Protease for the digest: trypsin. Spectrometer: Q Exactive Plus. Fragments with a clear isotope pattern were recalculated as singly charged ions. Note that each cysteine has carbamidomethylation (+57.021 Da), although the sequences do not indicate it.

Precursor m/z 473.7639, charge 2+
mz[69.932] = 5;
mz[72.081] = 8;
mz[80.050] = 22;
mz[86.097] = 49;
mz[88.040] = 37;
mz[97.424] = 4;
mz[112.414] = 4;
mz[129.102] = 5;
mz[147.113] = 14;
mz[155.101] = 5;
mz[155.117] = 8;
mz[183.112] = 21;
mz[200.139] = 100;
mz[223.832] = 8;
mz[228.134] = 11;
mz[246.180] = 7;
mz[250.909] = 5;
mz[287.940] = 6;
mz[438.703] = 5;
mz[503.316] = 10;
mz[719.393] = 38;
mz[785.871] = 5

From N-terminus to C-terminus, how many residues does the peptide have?
Peptide length = 9 residues.

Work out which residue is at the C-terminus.
Lysine, written K.

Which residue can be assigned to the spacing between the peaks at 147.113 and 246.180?
The observed gap, 99.067, agrees with the residue mass of valine (V), 99.068.

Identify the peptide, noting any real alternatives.
#1 NLTDSGIVK (99%)

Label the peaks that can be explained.
| m/z | ion |
|---|---|
| 72.081 | imm V |
| 86.097 | imm L/I |
| 88.040 | imm D |
| 129.102 | y1-H2O |
| 147.113 | y1 |
| 200.139 | a2 |
| 228.134 | b2 |
| 246.180 | y2 |
| 503.316 | y5 |
| 719.393 | y7 |

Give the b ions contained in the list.
b2.